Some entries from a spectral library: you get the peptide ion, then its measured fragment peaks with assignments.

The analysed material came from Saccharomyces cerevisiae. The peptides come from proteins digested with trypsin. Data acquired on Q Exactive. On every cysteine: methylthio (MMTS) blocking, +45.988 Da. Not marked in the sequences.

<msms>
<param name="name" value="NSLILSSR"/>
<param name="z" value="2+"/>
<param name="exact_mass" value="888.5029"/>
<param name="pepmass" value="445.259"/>
<mass>70.066 72.081 73.047 84.081 86.097 87.056 88.040 91.058 101.071 120.081 129.102 136.075 147.112 149.044 167.055 171.149 173.128 174.087 175.118 187.143 199.143 199.180 201.123 202.081 215.138 225.042 247.128 248.159 297.155 314.171 315.165 337.689 341.016 342.996 349.181 359.027 462.265 575.349 674.370 688.430</mass>
<intensity>0.16 0.37 0.10 0.10 0.53 0.07 0.07 0.29 0.06 0.11 0.11 0.12 0.07 0.08 0.21 0.48 0.04 0.09 0.08 0.22 0.21 0.05 0.07 0.10 0.05 0.07 0.21 0.07 0.06 0.09 0.11 0.06 0.10 0.06 0.08 1.00 0.29 0.29 0.08 0.14</intensity>
<ann>"" "" "" "" "imm L/I" "a1" "" "" "" "" "" "" "" "" "" "" "" "a2" "y1" "" "" "" "" "b2" "" "" "" "" "b3-H2O" "" "b3" "" "" "" "y3" "" "y4" "y5" "" "y6"</ann>
</msms>
Posterior probability: 0.99

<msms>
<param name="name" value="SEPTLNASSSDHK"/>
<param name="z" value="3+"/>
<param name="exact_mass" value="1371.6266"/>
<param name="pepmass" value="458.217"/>
<mass>102.055 110.071 126.055 129.102 130.086 136.075 143.117 144.065 147.113 154.050 171.076 171.112 175.119 181.097 187.143 189.070 189.086 199.107 215.138 217.081 244.164 266.160 284.171 294.180 426.233 486.229 497.272 573.263 578.778 615.282 642.289 660.291 731.328 737.345 801.342 828.345 845.374 958.453 1041.483 1059.494</mass>
<intensity>0.15 0.27 0.32 0.29 0.09 0.06 0.15 0.12 0.24 0.32 0.29 0.38 0.18 0.25 0.13 0.05 1.00 0.24 0.09 0.47 0.04 0.11 0.32 0.12 0.18 0.12 0.05 0.24 0.12 0.09 0.05 0.24 0.15 0.15 0.23 0.05 0.31 0.16 0.05 0.10</intensity>
<ann>"imm E" "imm H" "" "y1-H2O" "y1-NH3" "" "" "" "y1" "" "" "PT-CO internal" "" "PT-H2O internal" "TL-CO internal" "" "a2" "PT internal" "TL internal" "b2" "" "y2-H2O" "y2" "" "PTLN internal" "y4" "PTLNA internal" "y5" "y11²⁺" "" "y6-H2O" "y6" "y7" "" "" "y8-NH3" "y8" "y9" "y10-H2O" "y10"</ann>
</msms>
Posterior probability: 0.99

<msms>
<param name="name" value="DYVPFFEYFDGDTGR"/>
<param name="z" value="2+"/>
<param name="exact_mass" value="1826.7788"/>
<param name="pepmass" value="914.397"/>
<mass>129.102 136.075 169.097 175.118 186.123 201.123 214.118 217.133 245.127 251.102 277.118 279.096 327.203 333.186 378.164 392.196 505.238 521.238 620.261 684.296 726.315 767.331 930.381 970.521 1059.434 1206.495 1353.567 1450.624</mass>
<intensity>0.07 0.23 0.05 0.05 0.09 0.06 0.10 0.41 0.46 1.00 0.07 0.81 0.08 0.36 0.06 0.07 0.37 0.20 0.18 0.07 0.07 0.35 0.36 0.08 0.37 0.51 0.21 0.99</intensity>
<ann>"" "imm Y" "" "y1" "" "" "" "PF-CO internal" "PF internal" "a2" "FE internal" "b2" "" "y3" "b3" "PFF internal" "y5" "PFFE internal" "y6" "PFFEY internal" "" "y7" "" "" "y9" "y10" "y11" "y12"</ann>
</msms>
Posterior probability: 0.99

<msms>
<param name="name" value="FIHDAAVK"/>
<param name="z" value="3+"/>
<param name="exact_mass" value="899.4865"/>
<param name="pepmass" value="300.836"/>
<mass>72.081 84.081 86.060 86.097 102.091 103.054 110.071 120.081 123.117 129.102 130.086 136.075 147.113 157.097 166.061 168.138 175.118 187.071 223.155 232.140 234.124 234.144 246.181 251.150 253.092 258.108 317.218 320.673 331.208 377.216 388.254 395.167 438.234 444.293 488.281 494.236 501.314 503.281 508.248 640.336</mass>
<intensity>0.50 0.25 0.03 0.48 0.03 0.05 0.14 1.00 0.03 0.23 0.17 0.14 0.21 0.03 0.06 0.48 0.04 0.03 0.03 0.04 0.04 0.03 0.06 0.07 0.07 0.05 0.03 0.26 0.10 0.05 0.04 0.08 0.07 0.06 0.03 0.05 0.29 0.09 0.05 0.06</intensity>
<ann>"imm V" "imm K-NH3" "" "imm L/I" "" "" "imm H" "imm F" "" "y1-H2O" "y1-NH3" "" "y1" "" "" "" "" "DA internal" "IH-CO internal" "" "" "" "y2" "IH internal" "HD internal" "DAA internal" "y3" "y6²⁺" "" "y7²⁺" "y4" "HDAA internal" "" "" "" "" "" "y5" "" "y6"</ann>
</msms>
Posterior probability: 0.99